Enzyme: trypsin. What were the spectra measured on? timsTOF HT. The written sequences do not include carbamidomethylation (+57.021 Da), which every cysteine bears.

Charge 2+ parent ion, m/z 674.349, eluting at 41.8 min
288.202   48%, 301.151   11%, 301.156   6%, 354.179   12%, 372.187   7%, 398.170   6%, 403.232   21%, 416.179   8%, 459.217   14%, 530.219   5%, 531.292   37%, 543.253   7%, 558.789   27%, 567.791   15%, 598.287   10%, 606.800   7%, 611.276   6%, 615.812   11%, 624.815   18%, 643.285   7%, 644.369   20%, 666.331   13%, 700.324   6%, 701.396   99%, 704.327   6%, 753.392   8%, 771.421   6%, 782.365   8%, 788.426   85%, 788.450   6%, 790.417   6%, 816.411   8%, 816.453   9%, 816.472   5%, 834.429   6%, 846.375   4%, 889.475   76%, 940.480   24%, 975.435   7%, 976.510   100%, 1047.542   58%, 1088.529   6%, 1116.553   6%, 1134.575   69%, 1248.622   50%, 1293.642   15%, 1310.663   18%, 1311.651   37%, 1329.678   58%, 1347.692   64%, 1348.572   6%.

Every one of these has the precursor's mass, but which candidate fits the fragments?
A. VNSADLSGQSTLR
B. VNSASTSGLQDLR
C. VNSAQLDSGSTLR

It is B, VNSASTSGLQDLR. b and y ions matched in the spectrum: 9 for A, 17 for B and 9 for C.

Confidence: confident
Fragment annotation: 288.202 -> y2, 301.151 -> b3, 354.179 -> b4-H2O, 372.187 -> b4, 403.232 -> y3, 459.217 -> b5, 531.292 -> y4, 558.789 -> y11-H2O++, 567.791 -> y11++, 615.812 -> y12-H2O++, 624.815 -> y12++, 644.369 -> y5, 701.396 -> y6, 704.327 -> b8, 788.426 -> y7, 889.475 -> y8, 976.510 -> y9, 1047.542 -> y10, 1116.553 -> y11-H2O, 1134.575 -> y11, 1248.622 -> y12, 1347.692 -> precursor